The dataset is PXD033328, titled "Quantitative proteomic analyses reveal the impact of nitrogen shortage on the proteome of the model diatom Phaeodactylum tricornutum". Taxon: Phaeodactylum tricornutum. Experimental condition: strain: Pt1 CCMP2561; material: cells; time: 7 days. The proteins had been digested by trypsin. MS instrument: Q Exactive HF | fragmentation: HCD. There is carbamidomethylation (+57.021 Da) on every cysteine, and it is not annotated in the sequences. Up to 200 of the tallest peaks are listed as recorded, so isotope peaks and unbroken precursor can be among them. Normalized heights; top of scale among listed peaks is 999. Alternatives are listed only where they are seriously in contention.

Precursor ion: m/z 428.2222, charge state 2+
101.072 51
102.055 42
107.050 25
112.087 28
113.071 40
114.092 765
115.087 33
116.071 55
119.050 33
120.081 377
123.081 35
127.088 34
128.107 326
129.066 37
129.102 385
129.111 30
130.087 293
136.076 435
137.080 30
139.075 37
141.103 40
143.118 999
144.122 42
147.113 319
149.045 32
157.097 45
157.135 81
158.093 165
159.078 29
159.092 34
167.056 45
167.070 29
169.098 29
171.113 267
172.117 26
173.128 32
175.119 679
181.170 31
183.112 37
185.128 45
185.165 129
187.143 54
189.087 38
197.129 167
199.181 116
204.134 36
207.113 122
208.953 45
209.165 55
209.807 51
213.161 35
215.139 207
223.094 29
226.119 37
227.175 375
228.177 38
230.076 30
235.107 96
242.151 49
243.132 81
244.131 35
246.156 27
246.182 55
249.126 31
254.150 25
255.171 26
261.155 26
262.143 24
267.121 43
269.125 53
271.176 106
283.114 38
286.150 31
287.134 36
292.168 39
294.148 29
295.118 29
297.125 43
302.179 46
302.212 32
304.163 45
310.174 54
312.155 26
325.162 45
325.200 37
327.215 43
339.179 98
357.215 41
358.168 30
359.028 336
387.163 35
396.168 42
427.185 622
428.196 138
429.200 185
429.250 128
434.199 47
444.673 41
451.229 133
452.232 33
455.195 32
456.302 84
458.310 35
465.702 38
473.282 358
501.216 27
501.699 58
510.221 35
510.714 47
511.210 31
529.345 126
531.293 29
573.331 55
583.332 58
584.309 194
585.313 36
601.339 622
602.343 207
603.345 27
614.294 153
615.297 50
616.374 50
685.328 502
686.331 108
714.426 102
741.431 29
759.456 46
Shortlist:
1. GIAYFER [95%]
PTMs: none
Molecular formula: C40H58N10O11
Theoretical neutral mass: 854.4287 Da
Mass error: +1.4 ppm
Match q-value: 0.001
Protein match: ATP synthase gamma chain, chloroplastic (ATPC, Q41075)
Residues: 179-185
Precursor neutral mass: 854.430 Da
Peak assignments: 143.118 [a_2+] | 175.119 [y_1+] | 685.328 [y_5+] | 136.076 [Imm-Y] | 120.081 [Imm-F] | 171.113 [b_2+] | 158.093 [y_1-NH3+] | 614.294 [y_4+] | 451.229 [y_3+] | 686.331 [y_5+ isotope] | 615.297 [y_4+ isotope] | 242.151 [b_3+] | 434.199 [y_3-NH3+] | 304.163 [y_2+] | 144.122 [a_2+ isotope] | 102.055 [Imm-E] | 287.134 [y_2-NH3+] | 452.232 [y_3+ isotope] | 286.150 [y_2-H2O+] | 137.080 [Imm-Y isotope] | 112.087 [Imm-R-NH3] | 172.117 [b_2+ isotope]